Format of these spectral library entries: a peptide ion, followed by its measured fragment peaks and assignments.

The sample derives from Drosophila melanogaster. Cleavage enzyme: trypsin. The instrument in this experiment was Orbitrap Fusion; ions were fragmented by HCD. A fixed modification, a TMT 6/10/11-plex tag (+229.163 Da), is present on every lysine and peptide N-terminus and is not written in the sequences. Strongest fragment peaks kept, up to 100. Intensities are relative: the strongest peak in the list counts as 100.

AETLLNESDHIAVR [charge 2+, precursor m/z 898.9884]
1641.849 : 20.5
1639.843 : 11.3
1638.847 : 4.3
1624.831 : 4.3
1623.834 : 4.0
1622.826 : 3.2
1568.808 : 3.9
1567.804 : 3.0
1496.768 : 5.9 (y13)
1367.728 : 9.6 (y12)
1339.669 : 4.2 (b10)
1266.681 : 6.4 (y11)
1202.608 : 41.4 (b9)
1185.594 : 3.2
1184.609 : 2.6 (b9-H2O)
1153.589 : 10.9 (y10)
1087.583 : 4.0 (b8)
1056.589 : 3.4
1040.512 : 11.7 (y9)
1023.483 : 3.7 (y9-NH3)
1000.550 : 10.8 (b7)
959.535 : 4.1
946.445 : 3.6
926.469 : 5.3 (y8)
895.546 : 3.2
889.984 : 7.9 (p-H2O++)
871.508 : 10.9 (b6)
831.419 : 3.3
824.508 : 3.1
809.378 : 2.3
797.426 : 12.4 (y7)
775.451 : 3.0
770.472 : 2.6
762.398 : 5.8 (b12++)
757.465 : 20.6 (b5)
753.474 : 2.5
744.408 : 2.6
729.472 : 2.4 (a5)
726.880 : 3.9 (b11++)
710.394 : 3.4 (y6)
703.359 : 2.6
700.418 : 7.4
696.293 : 3.4
670.337 : 20.0 (b10++)
656.340 : 12.8
647.428 : 3.4
644.381 : 30.4 (b4)
626.371 : 3.4 (b4-H2O)
617.418 : 4.1
616.386 : 9.6 (a4)
600.355 : 3.0
595.367 : 100.0 (y5)
590.408 : 3.9
589.386 : 2.6
578.341 : 5.7 (y5-NH3)
572.360 : 4.6
556.187 : 2.7
549.286 : 34.1
548.360 : 4.5
531.297 : 30.4 (b3)
528.798 : 5.9
521.291 : 3.5
513.286 : 3.6 (b3-H2O)
503.302 : 9.1 (a3)
487.271 : 4.9
487.166 : 2.5
477.323 : 5.4
458.308 : 6.6 (y4)
447.312 : 3.1
430.249 : 27.1 (b2)
421.256 : 2.8 (internal-HIAV)
416.129 : 6.7
406.264 : 6.3
402.254 : 11.2 (a2)
400.665 : 2.5
376.275 : 20.1
345.224 : 8.6 (y3)
340.125 : 3.3 (internal-SDH)
322.187 : 3.8 (internal-HIA)
301.243 : 3.1
301.207 : 18.8 (b1)
287.087 : 8.0
286.085 : 3.5
274.187 : 3.4 (y2)
273.212 : 17.2 (a1)
259.092 : 6.9
251.150 : 6.2 (internal-HI)
248.180 : 2.7
244.092 : 2.4 (internal-NE)
241.082 : 4.8
230.170 : 60.4 (cleaved tag)
225.098 : 2.7
223.155 : 6.5 (internal-HI-CO)
188.160 : 4.9
186.153 : 3.8
186.076 : 2.6
175.119 : 21.4 (y1)
173.149 : 2.8
158.045 : 5.9
136.076 : 2.6
Est. probability: 99%

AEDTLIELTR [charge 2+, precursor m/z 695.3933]
1234.659 : 52.9
1232.651 : 65.3
1231.651 : 30.0
1217.636 : 11.3
1215.626 : 12.6
1214.628 : 10.3
1190.630 : 3.8
1188.621 : 4.2
1187.617 : 1.9
1160.614 : 16.4
1114.618 : 7.3 (b8)
1089.578 : 16.8 (y9)
1071.566 : 2.9 (y9-H2O)
1001.534 : 56.0 (b7)
973.539 : 5.2 (a7)
960.536 : 17.3 (y8)
943.512 : 1.9 (y8-NH3)
942.526 : 2.3 (y8-H2O)
872.492 : 39.9 (b6)
845.508 : 70.5 (y7)
844.498 : 5.2 (a6)
827.499 : 3.9 (y7-H2O)
809.435 : 1.9
801.482 : 8.8
759.408 : 100.0 (b5)
758.408 : 1.9
744.461 : 9.3 (y6)
741.397 : 9.2 (b5-H2O)
731.413 : 17.8 (a5)
715.382 : 6.0
686.387 : 11.7 (p-H2O++)
673.378 : 11.9
646.324 : 57.1 (b4)
631.377 : 8.9 (y5)
628.313 : 7.7 (b4-H2O)
618.329 : 3.1 (a4)
604.287 : 1.9
602.298 : 4.7
590.394 : 8.5
584.270 : 1.9
572.292 : 3.0
562.399 : 2.1
548.324 : 2.9
545.276 : 63.3 (b3)
518.293 : 9.5 (y4)
501.267 : 4.7 (y4-NH3)
491.325 : 13.6
490.322 : 5.4
473.291 : 5.6
459.207 : 3.6 (internal-EDTL)
457.265 : 3.8 (internal-TLIE)
448.260 : 3.1
447.276 : 2.1
441.198 : 3.1
436.749 : 2.8
430.249 : 15.7 (b2)
416.234 : 2.4
402.254 : 7.4 (a2)
389.250 : 36.9 (y3)
380.207 : 2.8
377.238 : 6.7
376.275 : 13.2
372.224 : 8.6 (y3-NH3)
356.218 : 4.0 (internal-LIE)
354.213 : 2.5
349.243 : 2.6
346.124 : 3.7 (internal-EDT)
344.181 : 2.2 (internal-ELT)
343.254 : 2.3
330.165 : 2.6 (internal-DTL)
328.222 : 2.1 (internal-TLI)
328.113 : 2.6 (internal-EDT-H2O)
326.171 : 3.3 (internal-ELT-H2O)
320.091 : 5.5
312.155 : 2.7 (internal-DTL-H2O)
301.207 : 20.7 (b1)
288.203 : 2.2
276.166 : 9.9 (y2)
273.212 : 17.4 (a1)
259.140 : 23.1 (y2-NH3)
248.180 : 6.6
243.134 : 9.9 (internal-IE)
241.129 : 3.2
230.170 : 77.4 (cleaved tag)
229.167 : 1.9
216.134 : 2.2
215.139 : 11.6 (internal-TL)
197.128 : 2.2 (internal-TL-H2O)
188.160 : 7.6
187.144 : 4.5 (internal-TL-CO)
186.153 : 4.0
176.159 : 5.0
175.156 : 2.6
175.119 : 62.2 (y1)
173.149 : 3.4
158.092 : 11.7 (y1-NH3)
157.108 : 2.2 (y1-H2O)
144.077 : 4.4
136.076 : 3.1
120.081 : 2.9
Est. probability: 99%

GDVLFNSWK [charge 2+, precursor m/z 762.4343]
1366.735 : 43.4
1365.735 : 19.8
1349.712 : 9.0
1348.714 : 7.0
1347.729 : 1.3
1294.697 : 7.0
1277.676 : 1.4
1237.677 : 3.3 (y8)
1220.591 : 2.0
1166.605 : 4.8
1165.620 : 1.3
1148.593 : 5.3 (b8)
1130.581 : 2.3 (b8-H2O)
1122.650 : 12.7 (y7)
1120.599 : 7.1 (a8)
1103.572 : 1.8
1102.583 : 1.3
1023.581 : 18.1 (y6)
965.524 : 1.3
963.456 : 2.7
962.514 : 19.2 (b7)
951.461 : 5.0
944.503 : 6.8 (b7-H2O)
934.519 : 7.8 (a7)
921.462 : 1.6
918.524 : 2.0
910.498 : 31.0 (y5)
893.469 : 1.8 (y5-NH3)
878.410 : 2.6
875.482 : 30.6 (b6)
866.458 : 1.7
864.385 : 1.7
847.488 : 5.3 (a6)
830.457 : 2.3
823.404 : 3.3
795.408 : 1.5
778.466 : 3.3
774.398 : 1.6
755.382 : 1.6
753.923 : 10.9 (p-NH3++)
753.429 : 5.1 (p-H2O++)
753.373 : 3.1
752.372 : 1.6
746.402 : 4.3 (y4-NH3)
745.420 : 1.6 (y4-H2O)
736.327 : 1.3
733.445 : 12.3
729.374 : 1.9
676.335 : 6.0
658.324 : 2.0
649.387 : 27.8 (y3)
631.375 : 2.4 (y3-H2O)
621.302 : 2.5
614.371 : 59.5 (b4)
606.302 : 2.1
586.376 : 12.9 (a4)
575.287 : 2.9
570.381 : 1.8
562.355 : 26.2 (y2)
561.354 : 1.3
505.319 : 1.5
501.287 : 51.6 (b3)
500.303 : 2.6
500.284 : 1.3
492.260 : 2.3
491.260 : 1.4
473.292 : 15.5 (a3)
402.218 : 100.0 (b2)
401.216 : 2.8
376.275 : 51.3 (y1)
349.150 : 1.8 (internal-FNS)
343.254 : 4.1
331.254 : 1.4
330.269 : 1.5
330.233 : 8.4
315.259 : 3.1
313.244 : 2.3
305.202 : 3.3
304.218 : 3.1
287.191 : 7.8 (b1)
273.212 : 1.8
262.119 : 2.0 (internal-FN)
259.197 : 3.6 (a1)
248.180 : 4.4
230.170 : 86.5 (cleaved tag)
229.167 : 2.3
219.147 : 1.6
218.150 : 1.3
213.160 : 1.3 (internal-VL)
188.160 : 7.2
186.153 : 3.1
176.160 : 5.5
175.156 : 2.0
175.119 : 4.1
173.150 : 2.5
159.133 : 1.4
159.092 : 4.9 (immonium W)
158.136 : 1.9
136.076 : 2.2
120.081 : 7.7 (immonium F)
Est. probability: 99%